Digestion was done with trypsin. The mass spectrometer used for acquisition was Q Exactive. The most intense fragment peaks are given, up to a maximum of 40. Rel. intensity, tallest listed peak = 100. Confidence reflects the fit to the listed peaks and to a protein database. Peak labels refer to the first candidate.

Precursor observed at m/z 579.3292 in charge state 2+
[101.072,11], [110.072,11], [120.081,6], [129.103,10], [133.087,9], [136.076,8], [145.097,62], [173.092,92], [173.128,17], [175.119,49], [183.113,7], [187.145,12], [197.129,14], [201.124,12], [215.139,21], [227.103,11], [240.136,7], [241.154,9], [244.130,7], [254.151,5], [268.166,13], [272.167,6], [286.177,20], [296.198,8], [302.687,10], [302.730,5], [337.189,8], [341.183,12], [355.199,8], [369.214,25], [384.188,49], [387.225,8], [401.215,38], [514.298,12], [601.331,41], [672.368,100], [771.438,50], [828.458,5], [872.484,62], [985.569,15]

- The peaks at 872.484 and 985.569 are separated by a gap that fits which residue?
  Gap: 113.085 | Match: leucine or isoleucine (L/I) | Residue mass: 113.084

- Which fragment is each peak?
  - y1+ +R, 175.119
- y3+ +PE, 401.215
- y4+ +I, 514.298
- y5+ +S, 601.331
- y6+ +A, 672.368
- y7+ +V, 771.438
- y8+ +T, 872.484
- y9+ +L, 985.569
- b2+ +TA, 173.092
- b3+ +L, 286.177
- b4+ +T, 387.225
- y3-NH3+, 384.188
- b3-H2O+, 268.166
- b4-H2O+, 369.214
- a2+, 145.097
- int TV-CO, 173.128
- int TV-H2O, 183.113
- int LT-CO, 187.145
- int LT-H2O, 197.129
- int TV, 201.124
- int LT, 215.139
- int PE, 227.103

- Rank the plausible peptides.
  TALTVASIPER
Est. probability: 0.99

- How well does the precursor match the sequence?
  The calculated m/z comes out at 579.3299, for an error of -1.2 ppm.

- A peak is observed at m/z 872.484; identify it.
  The ion observed at m/z 872.484 is y8+. It represents the last 8 residues (TVASIPER), charge 1+.

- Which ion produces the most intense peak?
  At m/z 672.368 the ion is y6+, which denotes the last 6 residues (ASIPER), charge 1+.

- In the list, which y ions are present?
  y1, y3, y4, y5, y6, y7, y8 and y9.